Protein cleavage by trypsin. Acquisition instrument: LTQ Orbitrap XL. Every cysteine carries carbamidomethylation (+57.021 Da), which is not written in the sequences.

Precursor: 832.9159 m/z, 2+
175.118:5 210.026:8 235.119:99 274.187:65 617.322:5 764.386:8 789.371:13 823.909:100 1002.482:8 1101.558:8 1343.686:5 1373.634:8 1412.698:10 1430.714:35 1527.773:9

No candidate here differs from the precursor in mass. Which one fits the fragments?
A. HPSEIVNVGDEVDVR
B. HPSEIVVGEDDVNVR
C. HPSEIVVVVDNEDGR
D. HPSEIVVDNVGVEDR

It's A: HPSEIVNVGDEVDVR.

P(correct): 0.99
Peak identities:
  175.118 y1
  235.119 b2
  274.187 y2
  617.322 y5
  764.386 y14++
  789.371 y7
  823.909 p-H2O++
  1002.482 y9
  1101.558 y10
  1343.686 y12
  1373.634 b13-H2O
  1412.698 y13-H2O
  1430.714 y13
  1527.773 y14